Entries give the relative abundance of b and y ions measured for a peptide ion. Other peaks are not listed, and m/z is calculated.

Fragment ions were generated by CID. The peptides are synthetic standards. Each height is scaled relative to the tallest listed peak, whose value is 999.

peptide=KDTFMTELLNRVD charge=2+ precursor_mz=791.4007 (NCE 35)
BEGIN PEAKS
244.129/60 b2
345.177/40 b3
362.670/20 b6(2+)
389.214/60 y3
429.738/10 y7(2+)
483.734/20 b8(2+)
492.245/30 b4
503.257/250 y4
545.782/20 y9(2+)
616.341/300 y5
623.286/100 b5
675.348/679 b11(2+)
724.882/999 b12(2+)
727.353/40 y12(2+)
729.425/340 y6
853.376/120 b7
858.468/280 y7
959.516/589 y8
966.460/140 b8
1079.544/170 b9
1090.556/370 y9
1193.587/50 b10
1237.625/160 y10
1338.672/230 y11
1453.699/250 y12
END PEAKS

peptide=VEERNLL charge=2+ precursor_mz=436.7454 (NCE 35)
BEGIN PEAKS
132.102/95 y1
229.118/392 b2
245.186/48 y2
314.656/24 b5(2+)
358.161/226 b3
359.229/36 y3
371.198/666 b6(2+)
387.211/59 y6(2+)
514.262/48 b4
515.330/119 y4
628.305/107 b5
644.373/999 y5
741.389/559 b6
773.415/143 y6
END PEAKS

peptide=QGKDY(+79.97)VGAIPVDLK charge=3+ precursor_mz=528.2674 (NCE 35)
BEGIN PEAKS
186.087/40 b2
215.108/10 b4(2+)
260.197/100 y2
286.176/130 y5(2+)
314.182/10 b3
336.623/10 b5(2+)
342.718/50 y6(2+)
375.224/30 y3
378.237/30 y7(2+)
386.157/60 b6(2+)
406.747/70 y8(2+)
414.668/360 b7(2+)
429.209/40 b4
450.187/230 b8(2+)
456.282/80 y9(2+)
474.292/70 y4
506.729/709 b9(2+)
555.255/30 b10(2+)
571.345/999 y5
577.797/10 y10(2+)
604.789/40 b11(2+)
635.310/20 y11(2+)
662.303/120 b12(2+)
672.239/80 b5
684.429/140 y6
699.357/619 y12(2+)
718.845/70 b13(2+)
727.868/40 y13(2+)
755.466/50 y7
771.307/20 b6
812.488/90 y8
828.329/50 b7
899.366/80 b8
1012.450/20 b9
END PEAKS

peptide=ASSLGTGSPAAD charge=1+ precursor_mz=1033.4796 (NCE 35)
BEGIN PEAKS
373.172/214 y4
460.204/122 y5
517.225/51 y6
618.273/92 y7
661.315/194 b8
675.294/387 y8
758.368/41 b9
788.378/133 y9
829.405/336 b10
875.411/122 y10
900.442/999 b11
962.443/31 y11
END PEAKS

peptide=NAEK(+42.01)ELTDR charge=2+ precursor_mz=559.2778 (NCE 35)
BEGIN PEAKS
175.119/100 y1
186.087/240 b2
243.121/20 b4(2+)
290.146/300 y2
315.130/270 b3
317.164/20 y5(2+)
391.194/899 y3
402.217/80 y6(2+)
466.738/509 y7(2+)
472.222/30 b8(2+)
485.235/400 b4
502.256/470 y8(2+)
504.278/569 y4
614.278/240 b5
633.320/929 y5
727.362/370 b6
803.426/999 y6
828.410/150 b7
932.468/919 y7
943.437/100 b8
1003.505/10 y8
END PEAKS

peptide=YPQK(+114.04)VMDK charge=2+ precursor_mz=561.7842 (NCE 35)
BEGIN PEAKS
246.628/80 y4(2+)
261.123/90 b2
262.140/80 y2
365.698/30 b5(2+)
367.697/10 y5(2+)
389.182/240 b3
393.180/160 y3
431.218/30 b6(2+)
431.726/70 y6(2+)
480.253/999 y7(2+)
488.731/60 b7(2+)
492.249/140 y4
631.320/80 b4
730.388/120 b5
734.387/190 y5
861.429/150 b6
862.445/240 y6
959.498/60 y7
976.456/160 b7
END PEAKS

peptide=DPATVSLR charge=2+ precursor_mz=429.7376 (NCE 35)
BEGIN PEAKS
175.119/60 y1
213.087/210 b2
284.124/509 b3
288.203/110 y2
323.698/120 y6(2+)
372.224/420 y7(2+)
375.235/539 y3
385.172/649 b4
474.303/999 y4
484.240/80 b5
571.272/80 b6
575.351/899 y5
646.388/430 y6
684.356/40 b7
END PEAKS

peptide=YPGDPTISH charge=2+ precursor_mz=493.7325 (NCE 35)
BEGIN PEAKS
156.077/60 y1
243.109/60 y2
261.123/80 b2
277.650/20 y5(2+)
318.145/20 b3
356.193/10 y3
412.201/999 y8(2+)
433.172/410 b4
457.241/10 y4
554.293/529 y5
631.272/10 b6
669.320/40 y6
726.342/330 y7
744.356/50 b7
823.394/90 y8
831.388/100 b8
END PEAKS

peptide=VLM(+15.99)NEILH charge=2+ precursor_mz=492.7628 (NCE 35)
BEGIN PEAKS
156.077/64 y1
213.160/223 b2
269.161/64 y2
360.195/64 b3
382.245/202 y3
386.687/308 y6(2+)
443.229/553 y7(2+)
474.238/191 b4
511.287/11 y4
603.281/53 b5
625.330/383 y5
716.365/32 b6
772.366/999 y6
829.449/64 b7
885.450/53 y7
END PEAKS

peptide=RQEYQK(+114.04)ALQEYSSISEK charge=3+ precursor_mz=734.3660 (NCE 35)
BEGIN PEAKS
276.155/40 y2
282.155/20 y5(2+)
285.167/80 b2
289.140/20 b4(2+)
325.671/10 y6(2+)
353.169/20 b5(2+)
363.187/200 y3
407.203/10 y7(2+)
414.210/240 b3
471.724/30 y8(2+)
474.238/180 b6(2+)
476.271/90 y4
509.757/250 b7(2+)
535.754/160 y9(2+)
563.304/230 y5
566.299/350 b8(2+)
577.273/370 b4
592.296/130 y10(2+)
627.814/100 y11(2+)
630.328/250 b9(2+)
650.336/509 y6
694.849/400 b10(2+)
705.331/999 b5
748.883/100 y12(2+)
776.381/240 b11(2+)
812.912/40 y13(2+)
813.399/699 y7
819.897/70 b12(2+)
863.413/120 b13(2+)
894.444/120 y14(2+)
919.955/160 b14(2+)
942.441/799 y8
947.469/140 b6
958.965/20 y15(2+)
963.471/60 b15(2+)
1018.506/200 b7
1022.995/30 y16(2+)
1027.993/70 b16(2+)
1070.500/879 y9
1131.591/170 b8
1183.584/380 y10
1254.621/110 y11
1259.649/20 b9
END PEAKS